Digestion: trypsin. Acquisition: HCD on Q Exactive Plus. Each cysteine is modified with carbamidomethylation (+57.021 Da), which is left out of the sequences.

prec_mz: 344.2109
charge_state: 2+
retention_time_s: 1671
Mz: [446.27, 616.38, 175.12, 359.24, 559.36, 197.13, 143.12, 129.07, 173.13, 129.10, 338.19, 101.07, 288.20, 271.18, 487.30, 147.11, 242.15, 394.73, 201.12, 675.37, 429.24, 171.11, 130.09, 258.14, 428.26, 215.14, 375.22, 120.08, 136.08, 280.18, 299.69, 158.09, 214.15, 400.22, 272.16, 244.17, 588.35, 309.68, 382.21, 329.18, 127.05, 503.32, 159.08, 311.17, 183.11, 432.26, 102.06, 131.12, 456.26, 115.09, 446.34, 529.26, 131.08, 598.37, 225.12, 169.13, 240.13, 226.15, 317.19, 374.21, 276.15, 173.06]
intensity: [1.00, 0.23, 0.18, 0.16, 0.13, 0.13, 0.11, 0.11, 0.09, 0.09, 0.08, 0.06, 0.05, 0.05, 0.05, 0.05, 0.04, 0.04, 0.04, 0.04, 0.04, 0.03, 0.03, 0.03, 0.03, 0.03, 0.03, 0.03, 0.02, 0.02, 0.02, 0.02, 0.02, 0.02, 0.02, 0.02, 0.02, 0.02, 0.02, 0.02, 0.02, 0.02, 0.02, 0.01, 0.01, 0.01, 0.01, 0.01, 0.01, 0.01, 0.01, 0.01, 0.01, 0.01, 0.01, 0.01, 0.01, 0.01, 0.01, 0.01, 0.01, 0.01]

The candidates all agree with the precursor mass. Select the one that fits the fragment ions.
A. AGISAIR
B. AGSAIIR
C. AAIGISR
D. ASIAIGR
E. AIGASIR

The answer is A.

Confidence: confident, 99%
Peak annotations:
175.12 y1 +R
288.20 y2 +I
359.24 y3 +A
446.27 y4 +S
559.36 y5 +I
280.18 y5^2
616.38 y6 +G
129.07 b2 +AG
242.15 b3 +I
329.18 b4 +S
400.22 b5 +A
158.09 y1-NH3
271.18 y2-NH3
428.26 y4-H2O
429.24 y4-NH3
598.37 y6-H2O
299.69 y6-H2O^2
311.17 b4-H2O
382.21 b5-H2O
101.07 a2
214.15 a3
131.08 int SA-CO
143.12 int GI-CO
159.08 int SA
171.11 int GI
173.13 int IS-CO
183.11 int IS-H2O
201.12 int IS
240.13 int GIS-H2O
258.14 int GIS
272.16 int ISA